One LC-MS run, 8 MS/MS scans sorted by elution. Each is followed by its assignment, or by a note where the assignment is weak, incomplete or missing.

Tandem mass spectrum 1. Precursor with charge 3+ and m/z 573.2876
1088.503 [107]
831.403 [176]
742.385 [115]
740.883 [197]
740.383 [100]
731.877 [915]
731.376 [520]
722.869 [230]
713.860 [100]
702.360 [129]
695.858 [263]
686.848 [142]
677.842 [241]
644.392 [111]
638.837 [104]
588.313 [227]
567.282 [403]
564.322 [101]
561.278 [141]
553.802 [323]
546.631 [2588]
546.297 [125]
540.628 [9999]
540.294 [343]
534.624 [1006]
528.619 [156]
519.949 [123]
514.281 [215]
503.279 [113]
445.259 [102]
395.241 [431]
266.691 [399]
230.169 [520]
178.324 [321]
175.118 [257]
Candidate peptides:
  (tmt)-SQS(ph)TSEQEK(tmt)R | very likely
Calculated monoisotopic mass: 1716.8449 Da; Neutral mass: 1716.841 Da; Order not fixed by the main ion series: S1-Q2, S5-E6, Q7-E8
Peaks accounted for:
* 175.118 = y(1)+
* 230.169 = tag ion
* 266.691 = y(2)++
* 395.241 = y(4)++
* 445.259 = b(2)+
* 503.279 = y(6)++
* 514.281 = b(3)-H3PO4+
* 540.628 = precursor-H3PO4+++
* 553.802 = y(7)++
* 567.282 = precursor-H2O+++
* 588.313 = y(8)-H3PO4++
* 644.392 = y(3)-NH3+
* 702.360 = b(5)-H3PO4+
* 831.403 = b(6)-H3PO4+
* 1088.503 = b(8)-H3PO4+

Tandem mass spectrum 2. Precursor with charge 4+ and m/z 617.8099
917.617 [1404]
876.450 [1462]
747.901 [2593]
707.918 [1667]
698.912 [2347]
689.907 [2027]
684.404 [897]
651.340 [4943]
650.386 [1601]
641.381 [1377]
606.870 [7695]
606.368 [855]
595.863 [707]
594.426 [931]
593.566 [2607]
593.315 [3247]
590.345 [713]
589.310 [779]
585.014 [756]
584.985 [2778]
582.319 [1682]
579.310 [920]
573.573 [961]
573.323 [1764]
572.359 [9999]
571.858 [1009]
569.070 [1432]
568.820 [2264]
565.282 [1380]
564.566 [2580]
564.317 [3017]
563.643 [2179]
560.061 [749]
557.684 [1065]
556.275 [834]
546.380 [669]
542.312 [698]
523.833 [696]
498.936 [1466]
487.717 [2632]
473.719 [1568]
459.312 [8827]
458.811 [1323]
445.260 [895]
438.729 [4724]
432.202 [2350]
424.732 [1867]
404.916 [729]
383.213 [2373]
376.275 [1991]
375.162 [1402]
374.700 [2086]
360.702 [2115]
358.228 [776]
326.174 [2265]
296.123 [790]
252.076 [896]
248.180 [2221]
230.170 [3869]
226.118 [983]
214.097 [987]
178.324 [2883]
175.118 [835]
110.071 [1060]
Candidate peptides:
  (tmt)-QSHS(ph)PQPSS(ph)PEPSK(tmt)K(tmt) | very likely
Calculated monoisotopic mass: 2467.2118 Da; Neutral mass: 2467.210 Da; Order not fixed by the main ion series: P5-Q6, P7-S9, P12-K14
Peaks accounted for:
* 110.071 = imm. H
* 226.118 = int PQ
* 230.170 = tag ion
* 326.174 = b(4)-H3PO4++
* 358.228 = b(1)+
* 374.700 = b(5)-H3PO4++
* 375.162 = b(4)++
* 376.275 = y(1)+
* 438.729 = b(6)-H3PO4++
* 445.260 = b(2)+
* 459.312 = y(4)++
* 487.717 = b(6)++
* 498.936 = y(9)+++
* 523.833 = y(5)++
* 572.359 = y(6)++
* 582.319 = b(3)+
* 593.315 = precursor-H3PO4++++
* 593.566 = precursor-H3PO4++++ isotope
* 606.870 = y(7)-H3PO4++
* 650.386 = y(8)-H3PO4++
* 651.340 = b(4)-H3PO4+
* 698.912 = y(9)-H3PO4++
* 747.901 = y(9)++
* 876.450 = b(6)-H3PO4+
* 917.617 = y(4)+

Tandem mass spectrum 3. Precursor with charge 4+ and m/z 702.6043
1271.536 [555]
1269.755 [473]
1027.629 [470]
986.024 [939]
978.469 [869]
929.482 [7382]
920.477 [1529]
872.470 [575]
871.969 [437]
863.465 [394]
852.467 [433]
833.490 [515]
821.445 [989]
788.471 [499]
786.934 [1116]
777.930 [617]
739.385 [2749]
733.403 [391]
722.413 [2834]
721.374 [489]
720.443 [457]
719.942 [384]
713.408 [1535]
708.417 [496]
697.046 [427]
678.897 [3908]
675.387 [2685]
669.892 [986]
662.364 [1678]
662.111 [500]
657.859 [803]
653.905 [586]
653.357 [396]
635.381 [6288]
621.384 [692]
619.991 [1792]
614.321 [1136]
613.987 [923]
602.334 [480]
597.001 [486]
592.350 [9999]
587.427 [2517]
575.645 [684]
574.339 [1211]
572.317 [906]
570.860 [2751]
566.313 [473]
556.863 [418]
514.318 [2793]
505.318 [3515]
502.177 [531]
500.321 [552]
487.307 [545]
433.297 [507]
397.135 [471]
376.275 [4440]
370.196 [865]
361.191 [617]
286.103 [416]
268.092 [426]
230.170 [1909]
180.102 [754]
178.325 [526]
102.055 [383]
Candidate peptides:
  (tmt)-K(tmt)PGTGQLESSES(ph)TDLM(ox)SEK(tmt) | toss-up
  (tmt)-K(tmt)PGTGQLES(ph)SESTDLM(ox)SEK(tmt) | long shot
  (tmt)-K(tmt)PGTGQLESS(ph)ESTDLM(ox)SEK(tmt) | long shot
Localization is not certain.
Neutral mass: 2806.388 Da
Peaks accounted for (best match):
* 102.055 = imm. E
* 230.170 = tag ion
* 361.191 = y(4)-H2O++
* 370.196 = y(4)++
* 376.275 = y(1)+
* 487.307 = y(2)-H2O+
* 505.318 = y(2)+
* 514.318 = b(6)++
* 570.860 = b(7)++
* 574.339 = y(3)-H2O+
* 587.427 = b(1)+
* 592.350 = y(3)+
* 635.381 = b(8)++
* 669.892 = b(9)-H2O++
* 675.387 = y(4)-CH4SO+
* 678.897 = b(9)++
* 713.408 = b(10)-H2O++
* 721.374 = y(4)-H2O+
* 722.413 = b(10)++
* 739.385 = y(4)+
* 777.930 = b(11)-H2O++
* 786.934 = b(11)++
* 788.471 = y(5)-CH4SO+
* 821.445 = b(12)-H3PO4++
* 852.467 = y(5)+
* 871.969 = b(13)-H3PO4++
* 872.470 = b(13)-H3PO4++ isotope
* 929.482 = b(14)-H3PO4++
* 978.469 = b(14)++
* 986.024 = b(15)-H3PO4++
* 1027.629 = b(6)+
* 1269.755 = b(8)+

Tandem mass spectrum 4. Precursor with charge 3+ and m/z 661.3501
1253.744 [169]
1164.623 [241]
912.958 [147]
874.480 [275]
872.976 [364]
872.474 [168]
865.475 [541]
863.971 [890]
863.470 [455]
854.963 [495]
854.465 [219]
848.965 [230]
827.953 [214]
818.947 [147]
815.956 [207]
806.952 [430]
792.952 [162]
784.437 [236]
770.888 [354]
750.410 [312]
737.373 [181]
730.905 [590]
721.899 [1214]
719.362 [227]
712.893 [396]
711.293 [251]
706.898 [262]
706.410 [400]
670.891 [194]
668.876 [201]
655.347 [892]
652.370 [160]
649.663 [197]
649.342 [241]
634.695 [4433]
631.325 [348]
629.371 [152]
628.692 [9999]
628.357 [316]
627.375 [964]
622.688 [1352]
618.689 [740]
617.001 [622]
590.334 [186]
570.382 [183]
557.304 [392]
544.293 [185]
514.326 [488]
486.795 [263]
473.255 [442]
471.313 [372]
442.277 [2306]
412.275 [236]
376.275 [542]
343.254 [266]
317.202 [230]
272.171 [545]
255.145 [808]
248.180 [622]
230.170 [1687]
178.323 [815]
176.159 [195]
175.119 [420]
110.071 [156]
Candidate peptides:
  (tmt)-SSS(ph)ASPELK(tmt)DGLPR | toss-up
  (tmt)-SS(ph)SASPELK(tmt)DGLPR | toss-up
Localization is not certain.
Neutral mass: 1981.028 Da
Peaks accounted for (best match):
* 175.119 = y(1)+
* 230.170 = tag ion
* 255.145 = y(2)-NH3+
* 272.171 = y(2)+
* 317.202 = b(1)+
* 442.277 = y(4)+
* 473.255 = b(3)-H3PO4+
* 514.326 = y(7)++
* 544.293 = b(4)-H3PO4+
* 557.304 = y(5)+
* 627.375 = y(9)++
* 628.692 = precursor-H3PO4+++
* 631.325 = b(5)-H3PO4+
* 655.347 = precursor-H2O+++
* 670.891 = y(10)++
* 706.410 = y(11)++
* 711.293 = b(5)-H2O+
* 721.899 = b(10)-H3PO4++
* 750.410 = b(11)-H3PO4++
* 770.888 = b(10)++
* 784.437 = y(13)-H3PO4++
* 806.952 = b(12)-H3PO4++
* 1253.744 = y(9)+

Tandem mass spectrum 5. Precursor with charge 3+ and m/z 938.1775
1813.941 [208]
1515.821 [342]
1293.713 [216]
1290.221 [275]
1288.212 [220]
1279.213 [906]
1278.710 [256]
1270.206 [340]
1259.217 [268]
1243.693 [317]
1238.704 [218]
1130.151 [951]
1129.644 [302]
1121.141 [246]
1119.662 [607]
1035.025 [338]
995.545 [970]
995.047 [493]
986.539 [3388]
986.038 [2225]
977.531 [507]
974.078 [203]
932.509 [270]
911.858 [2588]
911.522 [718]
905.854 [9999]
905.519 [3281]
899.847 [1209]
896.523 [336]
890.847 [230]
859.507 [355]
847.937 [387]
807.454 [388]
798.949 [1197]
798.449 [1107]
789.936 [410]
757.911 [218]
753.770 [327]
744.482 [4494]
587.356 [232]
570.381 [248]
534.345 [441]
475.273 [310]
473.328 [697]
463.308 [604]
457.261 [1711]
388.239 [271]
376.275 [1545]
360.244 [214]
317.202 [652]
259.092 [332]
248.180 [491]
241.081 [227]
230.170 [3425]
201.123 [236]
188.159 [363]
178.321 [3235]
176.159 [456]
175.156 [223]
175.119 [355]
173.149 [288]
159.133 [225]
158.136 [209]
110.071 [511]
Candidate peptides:
  (tmt)-SAS(ph)PSQK(tmt)RPTDFIDPLASK(tmt) | likely
  (tmt)-SASPS(ph)QK(tmt)RPTDFIDPLASK(tmt) | long shot
Localization is not certain.
Neutral mass: 2811.511 Da
Peaks accounted for (best match):
* 230.170 = tag ion
* 317.202 = b(1)+
* 360.244 = a(2)+
* 376.275 = y(1)+
* 388.239 = b(2)+
* 457.261 = b(3)-H3PO4+
* 463.308 = y(2)+
* 534.345 = y(3)+
* 744.482 = y(5)+
* 798.449 = b(11)-H3PO4++
* 798.949 = b(11)-H3PO4++ isotope
* 859.507 = y(6)+
* 905.519 = precursor-H3PO4+++
* 905.854 = precursor-H3PO4+++ isotope
* 932.509 = precursor-NH3+++
* 986.038 = b(14)-H3PO4++
* 986.539 = b(14)-H3PO4++ isotope
* 1035.025 = b(14)++
* 1119.662 = y(8)+
* 1121.141 = y(16)-NH3++
* 1129.644 = y(16)++

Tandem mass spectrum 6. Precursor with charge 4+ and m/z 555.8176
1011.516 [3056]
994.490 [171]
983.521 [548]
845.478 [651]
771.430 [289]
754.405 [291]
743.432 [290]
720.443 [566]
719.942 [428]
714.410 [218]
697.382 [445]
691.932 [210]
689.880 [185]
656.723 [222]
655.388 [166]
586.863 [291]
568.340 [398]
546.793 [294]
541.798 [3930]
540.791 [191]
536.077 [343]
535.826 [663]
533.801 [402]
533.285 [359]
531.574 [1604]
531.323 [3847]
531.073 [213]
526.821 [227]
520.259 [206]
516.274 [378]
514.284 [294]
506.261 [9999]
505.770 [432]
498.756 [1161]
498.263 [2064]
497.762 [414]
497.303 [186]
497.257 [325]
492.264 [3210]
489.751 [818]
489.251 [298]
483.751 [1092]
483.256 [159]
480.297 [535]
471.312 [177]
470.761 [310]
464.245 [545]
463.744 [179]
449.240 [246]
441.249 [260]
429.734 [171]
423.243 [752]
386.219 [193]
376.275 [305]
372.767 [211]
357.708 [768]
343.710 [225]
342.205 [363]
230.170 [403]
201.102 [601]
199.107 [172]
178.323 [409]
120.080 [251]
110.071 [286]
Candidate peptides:
  (tmt)-DRLS(ph)GPLAVEEVLK(tmt)R | very likely
Calculated monoisotopic mass: 2219.2445 Da; Neutral mass: 2219.241 Da; Order not fixed by the main ion series: D1-S4, P6-L7, A8-E11, V12-R15
Peaks accounted for:
* 230.170 = tag ion
* 342.205 = b(4)-H3PO4++
* 372.767 = y(4)++
* 531.323 = precursor-H3PO4++++
* 531.574 = precursor-H3PO4++++ isotope
* 586.863 = y(8)++
* 689.880 = b(11)-H3PO4++
* 691.932 = y(10)++
* 720.443 = y(11)++

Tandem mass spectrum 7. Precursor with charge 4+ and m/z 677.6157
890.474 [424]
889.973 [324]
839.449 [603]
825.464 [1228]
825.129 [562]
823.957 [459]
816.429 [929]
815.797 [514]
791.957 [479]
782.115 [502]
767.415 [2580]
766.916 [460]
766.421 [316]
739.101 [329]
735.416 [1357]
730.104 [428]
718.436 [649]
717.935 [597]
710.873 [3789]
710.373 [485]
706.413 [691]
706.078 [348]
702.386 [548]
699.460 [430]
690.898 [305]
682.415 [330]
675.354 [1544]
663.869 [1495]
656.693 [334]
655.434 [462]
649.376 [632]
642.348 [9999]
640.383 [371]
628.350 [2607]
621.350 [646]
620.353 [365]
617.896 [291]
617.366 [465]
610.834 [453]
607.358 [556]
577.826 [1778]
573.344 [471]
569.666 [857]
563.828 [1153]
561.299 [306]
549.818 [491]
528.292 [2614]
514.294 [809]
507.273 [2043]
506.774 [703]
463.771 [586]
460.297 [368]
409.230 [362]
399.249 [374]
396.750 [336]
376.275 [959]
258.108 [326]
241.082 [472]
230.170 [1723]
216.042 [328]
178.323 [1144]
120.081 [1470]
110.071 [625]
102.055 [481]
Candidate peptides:
  (tmt)-ITEENLTY(ph)AELELIK(tmt)PHR | very likely
Calculated monoisotopic mass: 2706.4399 Da; Neutral mass: 2706.434 Da; Order not fixed by the main ion series: I1-E3, L11-K15, P16-R18
Peaks accounted for:
* 102.055 = imm. E
* 110.071 = imm. H
* 216.042 = imm. Y(ph)
* 230.170 = tag ion
* 409.230 = y(3)+
* 573.344 = b(3)+
* 617.896 = y(8)++
* 682.415 = y(9)++
* 702.386 = b(4)+
* 717.935 = y(10)++
* 718.436 = y(10)++ isotope
* 816.429 = b(5)+
* 839.449 = y(11)++
* 889.973 = y(12)++
* 890.474 = y(12)++ isotope

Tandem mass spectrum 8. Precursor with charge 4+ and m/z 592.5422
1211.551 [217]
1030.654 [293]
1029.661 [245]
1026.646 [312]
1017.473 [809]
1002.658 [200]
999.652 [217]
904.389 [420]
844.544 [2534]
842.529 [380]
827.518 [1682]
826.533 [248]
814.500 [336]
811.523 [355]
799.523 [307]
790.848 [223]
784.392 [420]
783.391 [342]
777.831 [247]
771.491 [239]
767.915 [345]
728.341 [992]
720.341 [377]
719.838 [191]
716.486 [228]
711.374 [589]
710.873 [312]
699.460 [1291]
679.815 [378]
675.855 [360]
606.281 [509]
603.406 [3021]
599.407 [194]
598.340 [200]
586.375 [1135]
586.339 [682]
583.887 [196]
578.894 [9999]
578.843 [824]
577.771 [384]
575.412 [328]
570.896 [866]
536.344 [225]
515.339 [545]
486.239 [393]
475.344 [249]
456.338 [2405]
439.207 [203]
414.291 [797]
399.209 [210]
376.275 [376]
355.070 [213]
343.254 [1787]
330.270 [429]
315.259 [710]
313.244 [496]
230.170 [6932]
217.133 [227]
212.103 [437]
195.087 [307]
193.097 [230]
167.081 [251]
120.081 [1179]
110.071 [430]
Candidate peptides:
  (tmt)-LIFPNPFGHLS(ph)DSFSHSR | very likely
Calculated monoisotopic mass: 2366.1412 Da; Neutral mass: 2366.140 Da; Order not fixed by the main ion series: P4-N5, P6-D12, S13-F14, H16-R18
Peaks accounted for:
* 110.071 = imm. H
* 120.081 = imm. F
* 230.170 = tag ion
* 315.259 = a(1)+
* 343.254 = b(1)+
* 399.209 = y(3)+
* 439.207 = int PFGH
* 456.338 = b(2)+
* 486.239 = y(4)+
* 575.412 = a(3)+
* 577.771 = y(10)-H3PO4++
* 603.406 = b(3)+
* 606.281 = y(11)-H3PO4++
* 679.815 = y(12)-H3PO4++
* 720.341 = y(6)+
* 728.341 = y(13)-H3PO4++
* 814.500 = b(5)+
* 904.389 = y(8)-H3PO4+
* 1017.473 = y(9)-H3PO4+
* 1211.551 = y(11)-H3PO4+

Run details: The origin of the sample is Mus musculus. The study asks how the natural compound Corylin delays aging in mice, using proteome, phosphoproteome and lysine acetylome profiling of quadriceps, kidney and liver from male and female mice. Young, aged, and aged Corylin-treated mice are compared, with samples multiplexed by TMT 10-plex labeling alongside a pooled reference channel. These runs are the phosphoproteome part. Tissue proteins extracted, trypsin digested, TMT 10-plex labeled and pooled; acetyl-lysine immunoaffinity enrichment, then TiO2 phosphopeptide enrichment of flow-through; 2D nanoLC-MS/MS on Dionex UltiMate 3000 with Orbitrap Fusion Lumos, MS2 quantification. Sample conditions: strain: C57BL/6J; material: quadriceps muscle; extract: TiO2 phosphopeptide enrichment (acetyl-lysine flow-through); sex: female; mixed groups: young, aged, aged + Corylin, pooled reference. The protein sample was treated with trypsin for digestion. The data come from Orbitrap Fusion Lumos.